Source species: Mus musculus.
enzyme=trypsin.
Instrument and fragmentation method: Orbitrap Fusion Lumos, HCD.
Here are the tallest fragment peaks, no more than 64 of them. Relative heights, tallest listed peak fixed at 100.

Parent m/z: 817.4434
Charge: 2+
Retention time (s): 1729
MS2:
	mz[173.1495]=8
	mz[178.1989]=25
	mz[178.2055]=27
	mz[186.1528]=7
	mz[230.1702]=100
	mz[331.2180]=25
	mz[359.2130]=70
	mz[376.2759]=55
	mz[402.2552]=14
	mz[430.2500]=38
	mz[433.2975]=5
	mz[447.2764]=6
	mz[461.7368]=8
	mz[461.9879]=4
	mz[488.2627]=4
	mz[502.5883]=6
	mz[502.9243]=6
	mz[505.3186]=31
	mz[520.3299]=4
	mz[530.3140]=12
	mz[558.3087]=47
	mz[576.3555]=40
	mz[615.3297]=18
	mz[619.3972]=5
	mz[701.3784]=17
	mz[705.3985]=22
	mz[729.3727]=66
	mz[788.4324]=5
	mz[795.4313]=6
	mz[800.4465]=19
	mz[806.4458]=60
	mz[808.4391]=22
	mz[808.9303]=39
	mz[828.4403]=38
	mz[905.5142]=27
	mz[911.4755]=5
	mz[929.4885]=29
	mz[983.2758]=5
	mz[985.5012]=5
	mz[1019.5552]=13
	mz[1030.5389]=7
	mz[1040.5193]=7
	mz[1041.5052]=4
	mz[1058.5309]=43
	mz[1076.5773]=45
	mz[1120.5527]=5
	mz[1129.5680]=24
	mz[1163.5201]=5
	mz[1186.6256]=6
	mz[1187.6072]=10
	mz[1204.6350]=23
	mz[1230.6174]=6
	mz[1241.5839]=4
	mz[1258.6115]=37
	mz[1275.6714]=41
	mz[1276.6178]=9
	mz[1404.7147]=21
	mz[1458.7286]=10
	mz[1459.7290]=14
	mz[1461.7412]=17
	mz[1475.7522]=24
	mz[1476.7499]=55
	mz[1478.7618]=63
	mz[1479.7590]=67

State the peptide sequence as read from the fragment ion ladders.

The precursor appears at m/z 817.4434 with charge 2+; its neutral mass is 1632.872 Da.

y ladder from the C-terminus, baseline water + proton = 19.018:
y1 376.2759: +357.2581 = K(+229.16)
y2 505.3186: +129.0427 = E
y3 576.3555: +71.0369 = A
y4 705.3985: +129.0430 = E
y5 806.4458: +101.0473 = T
y6 905.5142: +99.0684 = V
y7 1019.5552: +114.0410 = N
y8 1076.5773: +57.0221 = G
y9 1204.6350: +128.0577 = Q
y10 1275.6714: +71.0364 = A
What is left from the last y ion to MH+: 358.21 = E with the terminal +229.16

b series from the N-terminal end, starting value H+ (1.007):
b1 359.2130: +358.2057 = E with the terminal +229.16
b2 430.2500: +71.0370 = A
b3 558.3087: +128.0587 = Q
b4 615.3297: +57.0210 = G
b5 729.3727: +114.0430 = N
b6 828.4403: +99.0676 = V
b7 929.4885: +101.0482 = T
b8 1058.5309: +129.0424 = E
b9 1129.5680: +71.0371 = A
b10 1258.6115: +129.0435 = E
MH+ - H2O - last b ion: 357.26 = K(+229.16)

matched_peptide = [TMT6plex]-EAQGNVTEAEK[TMT6plex]; calculated_mass = 1632.872 Da.

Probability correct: 99%
Fragment assignments:
230.1702  intact tag
331.2180  a1
359.2130  b1
376.2759  y1
402.2552  a2
430.2500  b2
505.3186  y2
530.3140  a3
558.3087  b3
576.3555  y3
615.3297  b4
701.3784  a5
705.3985  y4
729.3727  b5
788.4324  y5-H2O
800.4465  a6
806.4458  y5
808.4391  parent-H2O++
808.9303  parent-NH3++
828.4403  b6
905.5142  y6
911.4755  b7-H2O
929.4885  b7
1019.5552  y7
1030.5389  a8
1040.5193  b8-H2O
1041.5052  b8-NH3
1058.5309  b8
1076.5773  y8
1129.5680  b9
1186.6256  y9-H2O
1187.6072  y9-NH3
1204.6350  y9
1230.6174  a10
1241.5839  b10-NH3
1258.6115  b10
1275.6714  y10